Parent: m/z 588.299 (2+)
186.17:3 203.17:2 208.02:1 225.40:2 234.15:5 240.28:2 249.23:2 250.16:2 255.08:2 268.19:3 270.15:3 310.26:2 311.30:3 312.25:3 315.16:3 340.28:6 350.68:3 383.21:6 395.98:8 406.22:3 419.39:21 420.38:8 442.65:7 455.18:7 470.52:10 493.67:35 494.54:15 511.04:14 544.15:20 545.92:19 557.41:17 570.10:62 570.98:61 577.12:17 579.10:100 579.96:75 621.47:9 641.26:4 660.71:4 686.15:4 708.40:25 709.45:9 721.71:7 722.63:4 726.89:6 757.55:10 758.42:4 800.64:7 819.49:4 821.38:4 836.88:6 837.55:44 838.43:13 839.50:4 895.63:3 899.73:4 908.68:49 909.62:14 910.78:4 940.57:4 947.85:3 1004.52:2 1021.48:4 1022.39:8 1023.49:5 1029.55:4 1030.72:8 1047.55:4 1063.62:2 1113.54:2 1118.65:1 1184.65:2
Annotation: 419.39 y4, 621.47 y6, 708.40 y7, 837.55 y8, 908.68 y9, 1118.65 y11, 268.19 b3, 757.55 b8, 1029.55 b11, 819.49 y8-H2O, 1004.52 y10-NH3, 250.16 b3-H2O, 240.28 a3, 579.10 prec-H2O++, 420.38 y4 iso1, 709.45 y7 iso1, 758.42 b8 iso1, 838.43 y8 iso1, 909.62 y9 iso1
ID: GPLAESSDSGKK, confident, 99%
Modifications: none
Monoisotopic mass: 1174.5830 Da
Share of listed intensity explained: 38%
Cleavages seen: 7 of 11
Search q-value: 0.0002
Protein match: SH3 domain-containing protein 19 (SH3D19, Q5HYK7)
Location: 123-134
Species: Homo sapiens
Observed mass: 1174.583 Da
Stretches of unproven order: P2-L3, S7-D8, S9-K11

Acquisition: The sample was taken from Homo sapiens. Sample details: strain: MCF-7; material: cells; extract: immunoprecipitate, in-gel trypsin digest. Enzyme used for proteolysis: trypsin. Low-resolution MS/MS; allow 0.5 m/z on fragment masses.